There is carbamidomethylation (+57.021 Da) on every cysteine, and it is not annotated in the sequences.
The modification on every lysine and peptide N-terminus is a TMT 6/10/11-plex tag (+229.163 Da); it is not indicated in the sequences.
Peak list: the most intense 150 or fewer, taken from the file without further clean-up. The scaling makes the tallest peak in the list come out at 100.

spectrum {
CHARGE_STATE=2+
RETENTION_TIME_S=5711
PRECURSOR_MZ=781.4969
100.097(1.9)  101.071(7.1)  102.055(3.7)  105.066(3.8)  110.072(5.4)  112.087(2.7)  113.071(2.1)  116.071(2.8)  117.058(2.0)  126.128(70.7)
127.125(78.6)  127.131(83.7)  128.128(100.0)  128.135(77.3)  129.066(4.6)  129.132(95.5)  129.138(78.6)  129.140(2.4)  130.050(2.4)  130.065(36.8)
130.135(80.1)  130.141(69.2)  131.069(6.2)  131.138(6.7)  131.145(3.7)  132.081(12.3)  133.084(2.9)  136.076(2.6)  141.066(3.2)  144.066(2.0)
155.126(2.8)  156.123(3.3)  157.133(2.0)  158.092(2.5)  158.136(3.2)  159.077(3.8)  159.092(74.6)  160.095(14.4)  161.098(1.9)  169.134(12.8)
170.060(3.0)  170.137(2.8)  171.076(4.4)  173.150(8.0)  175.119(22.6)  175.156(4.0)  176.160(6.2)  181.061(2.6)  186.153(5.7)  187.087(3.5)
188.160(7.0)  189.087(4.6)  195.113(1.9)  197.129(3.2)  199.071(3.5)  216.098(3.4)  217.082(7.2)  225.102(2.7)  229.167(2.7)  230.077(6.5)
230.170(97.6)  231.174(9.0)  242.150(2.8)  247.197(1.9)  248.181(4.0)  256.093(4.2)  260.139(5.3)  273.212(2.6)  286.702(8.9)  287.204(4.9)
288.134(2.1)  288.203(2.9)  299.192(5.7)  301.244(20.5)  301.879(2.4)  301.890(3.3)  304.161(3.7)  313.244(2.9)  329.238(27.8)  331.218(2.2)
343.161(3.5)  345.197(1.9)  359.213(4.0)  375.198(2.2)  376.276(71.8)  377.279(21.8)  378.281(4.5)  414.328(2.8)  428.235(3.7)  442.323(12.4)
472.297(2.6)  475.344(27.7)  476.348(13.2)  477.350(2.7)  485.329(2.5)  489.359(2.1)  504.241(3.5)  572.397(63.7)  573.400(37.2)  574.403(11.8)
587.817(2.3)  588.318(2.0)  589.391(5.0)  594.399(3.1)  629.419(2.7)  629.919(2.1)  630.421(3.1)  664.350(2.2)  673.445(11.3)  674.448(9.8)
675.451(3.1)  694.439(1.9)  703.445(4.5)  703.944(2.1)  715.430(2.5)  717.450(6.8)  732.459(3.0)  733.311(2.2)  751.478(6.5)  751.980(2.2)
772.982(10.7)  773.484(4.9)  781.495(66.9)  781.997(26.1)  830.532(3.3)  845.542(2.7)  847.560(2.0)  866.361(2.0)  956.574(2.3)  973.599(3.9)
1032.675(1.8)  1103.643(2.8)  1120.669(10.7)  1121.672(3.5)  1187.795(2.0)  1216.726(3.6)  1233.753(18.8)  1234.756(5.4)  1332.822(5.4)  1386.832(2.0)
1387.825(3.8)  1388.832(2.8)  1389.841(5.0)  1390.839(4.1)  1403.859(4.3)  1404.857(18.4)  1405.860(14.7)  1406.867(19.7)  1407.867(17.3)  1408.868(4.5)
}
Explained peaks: 175.119 -> y1, 304.161 -> y2, 375.198 -> y3, 732.459 -> y4, 845.542 -> y5, 973.599 -> y6, 1120.669 -> y7, 1233.753 -> y8, 329.238 -> b1, 442.323 -> b2, 589.391 -> b3, 717.450 -> b4, 830.532 -> b5, 1187.795 -> b6, 594.399 -> b6 2+, 694.439 -> b8 2+, 158.092 -> y1-NH3, 715.430 -> y4-NH3, 956.574 -> y6-NH3, 1103.643 -> y7-NH3, 1216.726 -> y8-NH3, 301.244 -> a1, 414.328 -> a2, 772.982 -> p-NH3 2+, 781.495 -> p 2+, 101.071 -> immonium Q, 102.055 -> immonium E, 112.087 -> immonium R-NH3, 230.170 -> intact tag, 126.128 -> reporter, 127.125 -> reporter, 127.131 -> reporter, 128.128 -> reporter, 128.135 -> reporter, 129.132 -> reporter, 129.138 -> reporter, 129.140 -> reporter, 130.135 -> reporter, 130.141 -> reporter, 131.138 -> reporter, 131.145 -> reporter, 231.174 -> intact tag isotope, 773.484 -> p-NH3 2+ isotope, 781.997 -> p 2+ isotope, 1121.672 -> y7 isotope, 1234.756 -> y8 isotope
Proposed peptide: VIFQLKAER
Chance of being right: 99%
Modifications: only the fixed ones | Share of listed intensity explained: 59% | Cleavages seen: 8 of 8 | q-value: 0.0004

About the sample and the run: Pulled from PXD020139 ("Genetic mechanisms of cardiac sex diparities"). The sample comes from Mus musculus. For digestion, trypsin was used. Precursors were fragmented using HCD; instrument: Q Exactive HF.